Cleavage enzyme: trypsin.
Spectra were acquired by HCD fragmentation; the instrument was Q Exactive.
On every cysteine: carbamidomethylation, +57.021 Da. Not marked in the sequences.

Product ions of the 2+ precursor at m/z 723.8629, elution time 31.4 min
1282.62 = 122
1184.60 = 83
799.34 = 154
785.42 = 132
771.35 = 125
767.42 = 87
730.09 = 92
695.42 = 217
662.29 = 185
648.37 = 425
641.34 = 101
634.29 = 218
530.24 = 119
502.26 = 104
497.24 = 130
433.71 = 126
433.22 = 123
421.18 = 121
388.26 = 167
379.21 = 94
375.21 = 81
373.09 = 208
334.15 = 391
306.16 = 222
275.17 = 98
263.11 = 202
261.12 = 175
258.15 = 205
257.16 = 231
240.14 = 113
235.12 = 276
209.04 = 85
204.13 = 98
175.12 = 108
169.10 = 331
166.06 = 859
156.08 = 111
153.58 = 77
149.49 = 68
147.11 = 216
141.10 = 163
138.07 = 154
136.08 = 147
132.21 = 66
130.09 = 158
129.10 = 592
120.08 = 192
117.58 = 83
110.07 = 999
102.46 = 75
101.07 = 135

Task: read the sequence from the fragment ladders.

Precursor m/z 723.8629 at 2+ works out to 1445.711 Da neutral mass.

y series | from C-terminus | start H2O + H+ (19.018):
y1 147.11: +128.09 = K
y2 275.17: +128.06 = Q
y3 388.26: +113.09 = L/I
y5 648.37: +260.11 = a gap consistent with L/I + M(+15.99), or P + Y
y6 785.42: +137.05 = H
y 1184.60: +399.18 = a gap, left open
Remaining mass between the last y ion and MH+: 262.12 = a gap consistent with V + Y

b ladder as read from the N-terminus, with a proton (1.007) as the base:
b1 166.06: +165.05 = H with the terminal +27.99
b2 263.11: +97.05 = P
b3 334.15: +71.04 = A
b4 433.22: +99.07 = V
b6 662.29: +229.07 = a gap consistent with D + N
b7 799.34: +137.05 = H

Result: [+27.9949]-HPAV[229.07 Da]H[260.11 Da]LQK, incomplete where a mass is shown. Each L may be isoleucine.

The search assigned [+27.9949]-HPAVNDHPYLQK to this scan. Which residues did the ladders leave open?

229.07 Da is ND, whose residues add up to 229.070.
260.11 Da is PY, whose residues add up to 260.116.
Its calculated mass is 1445.705 Da, and the precursor gives 1445.711.

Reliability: 90%
Annotated peaks: 147.11 is y1, 275.17 is y2, 388.26 is y3, 648.37 is y5, 785.42 is y6, 1184.60 is y10, 641.34 is y11 2+, 166.06 is b1, 263.11 is b2, 334.15 is b3, 433.22 is b4, 662.29 is b6, 799.34 is b7, 530.24 is b9 2+, 129.10 is y1-H2O, 130.09 is y1-NH3, 257.16 is y2-H2O, 258.15 is y2-NH3, 138.07 is a1, 235.12 is a2, 306.16 is a3, 634.29 is a6, 771.35 is a7, 141.10 is int(PA-CO), 169.10 is int(PA), 261.12 is int(PY), 497.24 is int(PAVND), 502.26 is int(PYLQ), 101.07 is imm Q, 110.07 is imm H, 136.08 is imm Y